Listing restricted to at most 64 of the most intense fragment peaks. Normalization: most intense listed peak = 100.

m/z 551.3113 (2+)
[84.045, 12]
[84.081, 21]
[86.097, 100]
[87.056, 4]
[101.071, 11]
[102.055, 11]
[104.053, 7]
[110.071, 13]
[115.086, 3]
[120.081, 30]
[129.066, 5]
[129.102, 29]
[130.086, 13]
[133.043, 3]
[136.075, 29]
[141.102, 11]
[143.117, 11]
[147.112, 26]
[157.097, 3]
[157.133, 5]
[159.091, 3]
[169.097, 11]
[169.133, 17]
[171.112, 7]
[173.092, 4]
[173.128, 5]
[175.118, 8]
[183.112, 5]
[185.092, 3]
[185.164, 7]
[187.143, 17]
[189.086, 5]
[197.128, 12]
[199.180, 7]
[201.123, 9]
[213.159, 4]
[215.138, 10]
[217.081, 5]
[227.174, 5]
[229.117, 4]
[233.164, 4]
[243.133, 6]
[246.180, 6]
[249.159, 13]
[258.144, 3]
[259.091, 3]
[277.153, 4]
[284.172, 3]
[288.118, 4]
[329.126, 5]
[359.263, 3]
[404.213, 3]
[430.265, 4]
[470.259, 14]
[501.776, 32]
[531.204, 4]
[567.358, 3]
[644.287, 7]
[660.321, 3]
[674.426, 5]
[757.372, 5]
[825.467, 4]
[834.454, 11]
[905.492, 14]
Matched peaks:
* 147.112 = y1
* 246.180 = y2
* 359.263 = y3
* 674.426 = y6
* 834.454 = y7
* 905.492 = y8
* 501.776 = y9++
* 197.128 = b2
* 129.102 = y1-H2O
* 130.086 = y1-NH3
* 169.133 = a2
* 329.126 = int(PAC[Carbamidomethyl])
* 531.204 = int(PAC[Carbamidomethyl]AM)
* 644.287 = int(PAC[Carbamidomethyl]AML)
* 84.081 = imm K-NH3
* 86.097 = imm L/I
* 104.053 = imm M
* 133.043 = imm C(cam)
Assignment: VPAC[Carbamidomethyl]AMLLVK
Estimated probability: 99%
Formula: C49H88N12O12S2
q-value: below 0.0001
Observed mass: 1100.608 Da
Order not fixed by the main ion series: A5-L7

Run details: The sample was sourced from Sparus aurata. The sample: material: skin mucus; treatment: hypoxia. Peptides were produced with trypsin as the protease. Spectrometer: Q Exactive.